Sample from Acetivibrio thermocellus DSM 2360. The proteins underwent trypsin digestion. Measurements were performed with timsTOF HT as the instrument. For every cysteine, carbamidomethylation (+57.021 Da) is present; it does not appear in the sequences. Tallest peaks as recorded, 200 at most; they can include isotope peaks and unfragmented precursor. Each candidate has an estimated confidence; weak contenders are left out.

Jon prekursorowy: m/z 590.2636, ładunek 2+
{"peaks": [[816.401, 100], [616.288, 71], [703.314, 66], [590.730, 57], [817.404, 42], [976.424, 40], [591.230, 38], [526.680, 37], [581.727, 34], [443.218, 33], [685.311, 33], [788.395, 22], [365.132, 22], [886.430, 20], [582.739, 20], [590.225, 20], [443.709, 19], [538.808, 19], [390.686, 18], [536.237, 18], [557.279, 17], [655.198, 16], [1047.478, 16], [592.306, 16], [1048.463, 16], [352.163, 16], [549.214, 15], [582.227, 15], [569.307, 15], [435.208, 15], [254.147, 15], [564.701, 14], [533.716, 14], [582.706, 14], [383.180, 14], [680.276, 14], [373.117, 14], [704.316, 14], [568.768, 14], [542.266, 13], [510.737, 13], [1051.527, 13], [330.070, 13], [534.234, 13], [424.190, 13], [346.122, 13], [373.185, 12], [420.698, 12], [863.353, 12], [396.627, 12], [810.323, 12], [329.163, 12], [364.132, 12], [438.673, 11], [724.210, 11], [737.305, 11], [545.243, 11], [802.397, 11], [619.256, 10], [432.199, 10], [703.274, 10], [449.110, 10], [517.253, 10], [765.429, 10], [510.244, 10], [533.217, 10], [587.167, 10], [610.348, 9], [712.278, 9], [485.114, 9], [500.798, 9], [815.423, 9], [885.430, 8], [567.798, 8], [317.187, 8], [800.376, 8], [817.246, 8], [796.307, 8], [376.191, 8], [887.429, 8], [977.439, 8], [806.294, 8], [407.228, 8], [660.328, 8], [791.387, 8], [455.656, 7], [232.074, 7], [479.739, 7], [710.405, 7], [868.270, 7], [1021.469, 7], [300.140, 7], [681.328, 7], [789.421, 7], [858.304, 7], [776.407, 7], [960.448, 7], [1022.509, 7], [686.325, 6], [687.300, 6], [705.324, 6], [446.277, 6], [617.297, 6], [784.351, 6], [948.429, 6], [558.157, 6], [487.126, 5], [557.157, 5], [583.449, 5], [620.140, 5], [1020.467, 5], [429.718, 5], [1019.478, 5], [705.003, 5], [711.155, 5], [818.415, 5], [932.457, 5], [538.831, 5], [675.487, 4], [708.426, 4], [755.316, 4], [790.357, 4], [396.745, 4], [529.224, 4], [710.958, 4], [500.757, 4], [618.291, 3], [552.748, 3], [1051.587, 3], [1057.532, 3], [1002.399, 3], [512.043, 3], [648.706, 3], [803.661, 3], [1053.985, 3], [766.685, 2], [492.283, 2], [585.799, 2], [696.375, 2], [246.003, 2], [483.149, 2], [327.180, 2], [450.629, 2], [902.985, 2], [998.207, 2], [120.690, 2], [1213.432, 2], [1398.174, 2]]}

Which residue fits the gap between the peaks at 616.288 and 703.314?
The residue mass of serine (S) is 87.032, which matches the gap of 87.026.

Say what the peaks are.
b_6²⁺ 352.163, y_3 364.132, a_4 517.253, b_4 545.243, b_5 616.288, b_5 M+1 617.297, b_6-H2O 685.311, b_6 703.314, b_6 M+1 704.316, b_6 M+2 705.324, b_7 816.401, b_7 M+1 817.404, b_8 976.424, a_9 1019.478, b_9 1047.478

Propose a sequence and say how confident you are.
RDCIASICAN, 98%

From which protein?
Beta-xylanase (Cthe_0912, A3DDW7), residues 404 to 413.

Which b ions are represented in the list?
b4, b5, b6, b7, b8 and b9.

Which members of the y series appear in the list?
y3.

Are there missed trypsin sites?
Yes; the enzyme missed 1, after R1.